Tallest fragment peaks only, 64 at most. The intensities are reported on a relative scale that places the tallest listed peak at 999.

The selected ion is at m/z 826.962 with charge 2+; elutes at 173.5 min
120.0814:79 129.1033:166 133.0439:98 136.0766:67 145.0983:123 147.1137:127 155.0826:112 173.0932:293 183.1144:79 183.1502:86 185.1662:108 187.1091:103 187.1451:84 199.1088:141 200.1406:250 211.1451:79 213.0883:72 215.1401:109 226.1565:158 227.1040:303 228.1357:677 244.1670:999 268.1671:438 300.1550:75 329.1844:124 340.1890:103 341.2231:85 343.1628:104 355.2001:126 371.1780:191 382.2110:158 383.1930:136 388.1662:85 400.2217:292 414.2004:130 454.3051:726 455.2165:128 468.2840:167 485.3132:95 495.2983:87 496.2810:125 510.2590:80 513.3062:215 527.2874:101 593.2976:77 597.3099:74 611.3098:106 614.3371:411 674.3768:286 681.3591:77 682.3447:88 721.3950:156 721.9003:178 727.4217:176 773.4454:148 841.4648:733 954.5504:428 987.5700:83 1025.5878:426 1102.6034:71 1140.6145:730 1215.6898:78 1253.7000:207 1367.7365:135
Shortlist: {"ATLNLN(+0.98)AINLC(+57.02)PLPK": 0.99}
PTMs: deamidation on N6 and carbamidomethylation on C11
Explained intensity: 79%
Bond coverage: 12 of 14
Protein match: Fructose-bisphosphate aldolase B (ALDOB, P05062)
Protein positions: 280-294
Observed mass: 1651.909 Da
Fragment assignments:
y2: 244.1670
y7: 841.4648
y10: 1140.6145
y4: 454.3051
int(LN): 228.1357
b3-H2O: 268.1671
y8: 954.5504
y9: 1025.5878
y5: 614.3371
b2: 173.0932
b4: 400.2217
int(LN-CO): 200.1406
b5: 513.3062
y11: 1253.7000
int(LC(+57.02)P): 371.1780
y6: 727.4217
y1-H2O: 129.1033
y2-H2O: 226.1565
b4-H2O: 382.2110
b4-NH3: 383.1930
y12: 1367.7365
int(NLN(+0.98)A): 414.2004
y1: 147.1137
b5-NH3: 496.2810
int(TLN): 329.1844
a2: 145.0983
b2-H2O: 155.0826
int(TL): 215.1401
b6-NH3: 611.3098
int(NLN(+0.98)): 343.1628
immonium C(cam): 133.0439
a5: 485.3132
b7-NH3: 682.3447
b5-H2O: 495.2983
int(PL-CO): 183.1502
int(LNL): 341.2231
int(NLC(+57.02)): 388.1662
int(TL-CO): 187.1451
int(PL): 211.1451
b7-H2O: 681.3591
int(LN(+0.98)A): 300.1550
y5-NH3: 597.3099

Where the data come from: Sample species: Homo sapiens. Experimental condition: method: Q Exactive, LC-MS/MS. Peptide fragmentation: HCD.